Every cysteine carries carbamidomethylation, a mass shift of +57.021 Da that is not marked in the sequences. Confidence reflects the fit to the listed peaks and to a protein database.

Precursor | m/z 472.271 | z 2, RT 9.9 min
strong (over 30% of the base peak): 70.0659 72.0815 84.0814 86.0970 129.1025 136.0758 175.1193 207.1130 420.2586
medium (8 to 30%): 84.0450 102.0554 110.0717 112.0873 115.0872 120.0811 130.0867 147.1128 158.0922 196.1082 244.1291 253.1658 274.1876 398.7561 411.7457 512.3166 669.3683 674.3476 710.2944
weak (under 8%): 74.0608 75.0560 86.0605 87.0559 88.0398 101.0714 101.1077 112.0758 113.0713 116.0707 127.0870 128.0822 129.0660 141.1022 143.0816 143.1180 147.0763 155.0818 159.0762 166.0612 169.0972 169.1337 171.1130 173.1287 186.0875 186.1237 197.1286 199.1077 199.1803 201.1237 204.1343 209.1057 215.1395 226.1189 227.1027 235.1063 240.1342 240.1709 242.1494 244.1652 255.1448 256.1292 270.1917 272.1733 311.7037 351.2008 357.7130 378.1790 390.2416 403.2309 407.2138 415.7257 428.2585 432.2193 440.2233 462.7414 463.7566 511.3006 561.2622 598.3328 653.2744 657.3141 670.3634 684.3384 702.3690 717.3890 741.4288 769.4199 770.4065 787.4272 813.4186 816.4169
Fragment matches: y1 175.12, y3 432.22, y4 561.26, y5 674.35, y6++ 415.73, b2 270.19, b4 512.32, b6 769.42, y1-NH3 158.09, y5-NH3 657.31, y6-NH3 813.42, y6-NH3++ 407.21, b2-NH3 253.17, a6 741.43, parent-NH3++ 463.76, E-H2O immonium 84.05, L/I immonium 86.10, Q immonium 101.07, E immonium 102.06, R-NH3 immonium 112.09
Suggested sequence: IRIEQER
Assignment confidence: fair
Other possibilities: -
Observed mass: 942.527 Da

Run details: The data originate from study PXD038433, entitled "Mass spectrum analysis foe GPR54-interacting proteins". The sample is from Mus musculus. The sample: strain: RAW264.7; material: macrophage cell line whole-cell lysate; time: 20 minutes; extract: anti-Gpr54 immunoprecipitation, on-bead tryptic digest. The digestion used trypsin. Spectra were acquired by HCD fragmentation; the instrument was Q Exactive.